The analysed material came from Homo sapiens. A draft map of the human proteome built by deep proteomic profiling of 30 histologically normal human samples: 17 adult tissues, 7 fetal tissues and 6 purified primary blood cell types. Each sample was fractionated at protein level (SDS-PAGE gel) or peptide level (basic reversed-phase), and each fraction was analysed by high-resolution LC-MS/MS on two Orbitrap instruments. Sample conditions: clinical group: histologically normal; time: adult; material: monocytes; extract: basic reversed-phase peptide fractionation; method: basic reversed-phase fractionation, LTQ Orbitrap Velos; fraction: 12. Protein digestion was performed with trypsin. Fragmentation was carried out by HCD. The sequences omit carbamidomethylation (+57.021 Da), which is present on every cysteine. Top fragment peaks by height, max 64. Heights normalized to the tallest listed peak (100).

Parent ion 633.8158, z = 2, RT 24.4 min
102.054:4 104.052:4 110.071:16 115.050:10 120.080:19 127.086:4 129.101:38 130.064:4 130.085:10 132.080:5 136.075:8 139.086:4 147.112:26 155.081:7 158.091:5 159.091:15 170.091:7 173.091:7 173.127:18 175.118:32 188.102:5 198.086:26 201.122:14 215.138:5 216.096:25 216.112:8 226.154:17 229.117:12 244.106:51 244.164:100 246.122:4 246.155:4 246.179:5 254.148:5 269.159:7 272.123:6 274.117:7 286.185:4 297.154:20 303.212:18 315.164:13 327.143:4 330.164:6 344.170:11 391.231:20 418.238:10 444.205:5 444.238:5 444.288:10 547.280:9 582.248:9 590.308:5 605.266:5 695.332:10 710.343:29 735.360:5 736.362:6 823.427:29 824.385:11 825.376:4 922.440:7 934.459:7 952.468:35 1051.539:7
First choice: (carb)-ATVELYEDRK (90%)
Modifications: carbamylation on the N-terminus
Theoretical neutral mass: 1265.6252 Da
Backbone bonds with an ion: 9 of 9
Species: Homo sapiens
Precursor neutral mass: 1265.617 Da
Order taken from the database: none
Peak labels: 102.054 = immonium E; 115.050 = b1; 129.101 = y1-H2O; 130.085 = y1-NH3; 136.075 = immonium Y; 147.112 = y1; 188.102 = a2; 198.086 = b2-H2O; 216.096 = b2; 286.185 = y2-NH3; 297.154 = b3-H2O; 303.212 = y2; 315.164 = b3; 330.164 = int(TVE); 418.238 = y3; 444.205 = b4; 547.280 = y4; 710.343 = y5; 823.427 = y6; 934.459 = y7-H2O; 952.468 = y7; 1051.539 = y8